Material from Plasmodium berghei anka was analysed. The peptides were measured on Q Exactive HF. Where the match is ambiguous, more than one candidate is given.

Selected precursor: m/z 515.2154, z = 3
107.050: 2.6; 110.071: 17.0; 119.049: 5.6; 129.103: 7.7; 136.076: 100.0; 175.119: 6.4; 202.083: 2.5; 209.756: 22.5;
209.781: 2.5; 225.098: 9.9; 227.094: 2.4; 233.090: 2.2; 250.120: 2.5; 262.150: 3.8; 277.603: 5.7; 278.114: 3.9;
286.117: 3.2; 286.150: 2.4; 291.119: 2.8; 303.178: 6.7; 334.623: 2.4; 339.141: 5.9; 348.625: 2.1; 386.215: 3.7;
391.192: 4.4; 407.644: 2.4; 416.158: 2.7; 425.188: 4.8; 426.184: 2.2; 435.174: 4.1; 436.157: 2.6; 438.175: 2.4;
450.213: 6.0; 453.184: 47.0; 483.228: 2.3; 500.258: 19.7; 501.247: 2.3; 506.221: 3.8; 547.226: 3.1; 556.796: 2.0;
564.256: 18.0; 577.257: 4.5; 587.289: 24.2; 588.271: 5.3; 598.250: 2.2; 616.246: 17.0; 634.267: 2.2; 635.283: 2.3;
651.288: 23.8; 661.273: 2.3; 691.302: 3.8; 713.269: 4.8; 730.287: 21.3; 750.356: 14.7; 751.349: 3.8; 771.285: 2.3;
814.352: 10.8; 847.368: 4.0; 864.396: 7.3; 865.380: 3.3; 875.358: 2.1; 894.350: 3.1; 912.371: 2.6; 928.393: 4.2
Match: HSNNYNYSNM[+15.9949]QR [confident, 99%]
Molecular formula: C62H90N22O23S; Error: -1.7 ppm; Matched intensity: 77%; Order taken from the database: H1-S2
Fragment assignments:
107.050: 2.6 = ?; 110.071: 17.0 = Imm-H; 119.049: 5.6 = ?; 129.103: 7.7 = ?; 136.076: 100.0 = Imm-Y; 175.119: 6.4 = y(1); 202.083: 2.5 = internal SN; 209.756: 22.5 = ?;
209.781: 2.5 = ?; 225.098: 9.9 = b(2); 227.094: 2.4 = b(4) 2+; 233.090: 2.2 = ?; 250.120: 2.5 = internal NY-CO; 262.150: 3.8 = ?; 277.603: 5.7 = ?; 278.114: 3.9 = internal NY;
286.117: 3.2 = ?; 286.150: 2.4 = y(2)-NH3; 291.119: 2.8 = ?; 303.178: 6.7 = y(2); 334.623: 2.4 = ?; 339.141: 5.9 = b(3); 348.625: 2.1 = ?; 386.215: 3.7 = y(3)-CH4SO;
391.192: 4.4 = ?; 407.644: 2.4 = ?; 416.158: 2.7 = ?; 425.188: 4.8 = a(4); 426.184: 2.2 = a(4) isotope; 435.174: 4.1 = b(4)-H2O; 436.157: 2.6 = b(4)-NH3; 438.175: 2.4 = b(7)-H2O 2+;
450.213: 6.0 = y(3); 453.184: 47.0 = b(4); 483.228: 2.3 = ?; 500.258: 19.7 = y(4)-CH4SO; 501.247: 2.3 = ?; 506.221: 3.8 = ?; 547.226: 3.1 = y(4)-NH3; 556.796: 2.0 = ?;
564.256: 18.0 = y(4); 577.257: 4.5 = ?; 587.289: 24.2 = y(5)-CH4SO; 588.271: 5.3 = ?; 598.250: 2.2 = ?; 616.246: 17.0 = b(5); 634.267: 2.2 = y(5)-NH3; 635.283: 2.3 = ?;
651.288: 23.8 = y(5); 661.273: 2.3 = ?; 691.302: 3.8 = ?; 713.269: 4.8 = b(6)-NH3; 730.287: 21.3 = b(6); 750.356: 14.7 = y(6)-CH4SO; 751.349: 3.8 = y(6)-CH4SO isotope; 771.285: 2.3 = ?;
814.352: 10.8 = y(6); 847.368: 4.0 = ?; 864.396: 7.3 = y(7)-CH4SO; 865.380: 3.3 = ?; 875.358: 2.1 = ?; 894.350: 3.1 = ?; 912.371: 2.6 = ?; 928.393: 4.2 = y(7)